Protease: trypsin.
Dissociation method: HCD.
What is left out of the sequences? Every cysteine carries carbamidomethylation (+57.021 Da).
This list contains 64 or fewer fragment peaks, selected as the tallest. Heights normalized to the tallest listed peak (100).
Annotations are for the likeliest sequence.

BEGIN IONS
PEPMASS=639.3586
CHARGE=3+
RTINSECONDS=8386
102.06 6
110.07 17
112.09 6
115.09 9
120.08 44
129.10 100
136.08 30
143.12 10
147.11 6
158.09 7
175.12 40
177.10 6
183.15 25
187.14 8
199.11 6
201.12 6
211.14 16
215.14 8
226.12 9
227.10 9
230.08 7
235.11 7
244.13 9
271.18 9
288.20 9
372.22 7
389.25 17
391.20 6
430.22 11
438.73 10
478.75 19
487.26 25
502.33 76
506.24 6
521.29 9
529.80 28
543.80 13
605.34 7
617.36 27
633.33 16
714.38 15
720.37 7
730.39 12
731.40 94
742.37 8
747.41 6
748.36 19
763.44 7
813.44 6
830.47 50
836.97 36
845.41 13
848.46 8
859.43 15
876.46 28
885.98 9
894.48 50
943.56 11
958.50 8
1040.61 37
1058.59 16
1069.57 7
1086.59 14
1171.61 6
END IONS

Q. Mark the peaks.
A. y1 +R at 175.12 | y2 +L at 288.20 | y3 +T at 389.25 | y4 +L at 502.33 | y5 +D at 617.36 | y6 +N at 731.40 | y7 +V at 830.47 | y8 +L at 943.56 | y9 +P at 1040.61 | y13^2 at 763.44 | y14^2 +F at 836.97 | y15^2 +D at 894.48 | b2 +KD at 244.13 | b6 at 747.41 | b7 +E at 876.46 | b7^2 at 438.73 | b8^2 +P at 487.26 | b9 +L at 1086.59 | b9^2 at 543.80 | y1-NH3 at 158.09 | y2-NH3 at 271.18 | y3-NH3 at 372.22 | y6-NH3 at 714.38 | y7-NH3 at 813.44 | y15-NH3^2 at 885.98 | b2-H2O at 226.12 | b2-NH3 at 227.10 | b6-NH3 at 730.39 | b7-NH3 at 859.43 | b7-NH3^2 at 430.22 | b8-NH3^2 at 478.75 | b9-NH3 at 1069.57 | a7 at 848.46 | a9 at 1058.59 | int PL-CO at 183.15 | int LT-CO at 187.14 | int PL at 211.14 | int LT at 215.14 | int ND at 230.08 | int FS at 235.11 | int DFSR at 506.24 | E immonium at 102.06 | R-NH3 immonium at 112.09 | F immonium at 120.08

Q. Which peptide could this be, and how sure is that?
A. KDFSRLEPLVNDLTLR
Confidence in the match: near certain, 99%

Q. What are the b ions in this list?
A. b2, b6, b7, b8 and b9.

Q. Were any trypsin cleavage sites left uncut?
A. 2: after K1 and R5.